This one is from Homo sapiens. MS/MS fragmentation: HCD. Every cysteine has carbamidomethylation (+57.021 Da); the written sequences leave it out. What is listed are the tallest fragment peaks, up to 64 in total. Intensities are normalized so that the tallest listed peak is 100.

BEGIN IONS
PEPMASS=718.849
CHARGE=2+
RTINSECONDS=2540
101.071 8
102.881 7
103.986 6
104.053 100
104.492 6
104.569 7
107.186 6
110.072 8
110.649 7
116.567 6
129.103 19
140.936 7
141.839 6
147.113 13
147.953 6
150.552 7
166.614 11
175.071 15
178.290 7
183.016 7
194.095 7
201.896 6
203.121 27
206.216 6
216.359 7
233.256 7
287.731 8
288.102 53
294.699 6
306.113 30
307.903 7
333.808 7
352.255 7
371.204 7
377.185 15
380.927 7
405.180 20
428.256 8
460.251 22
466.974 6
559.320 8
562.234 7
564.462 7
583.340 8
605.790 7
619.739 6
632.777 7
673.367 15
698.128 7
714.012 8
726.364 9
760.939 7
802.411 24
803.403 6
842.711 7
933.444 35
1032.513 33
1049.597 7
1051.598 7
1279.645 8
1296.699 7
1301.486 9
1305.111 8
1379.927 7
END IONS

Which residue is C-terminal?
Lysine [K].

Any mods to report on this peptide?
Negative.

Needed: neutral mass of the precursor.
Computed: 1435.683 Da. Method: (m/z − 1.00728) × 2.

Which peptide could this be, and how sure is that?
SSMVVMENVGQQK
Est. probability: 0.99
Alternatives: none

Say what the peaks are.
y1 +K 147.113
y4 +GQQ 460.251
y5 +V 559.320
y6 +N 673.367
y7 +E 802.411
y8 +M 933.444
y9 +V 1032.513
b2 +SS 175.071
b3 +M 306.113
b4 +V 405.180
y1-H2O 129.103
b3-H2O 288.102
a4 377.185
immonium Q 101.071
immonium M 104.053

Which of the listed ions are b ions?
b2, b3 and b4.

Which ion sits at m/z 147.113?
m/z 147.113 is due to y1, that is, the last residue (K), charge 1+.

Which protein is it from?
ATP-dependent DNA helicase Q1 (RECQL, P46063), residues 427 to 439.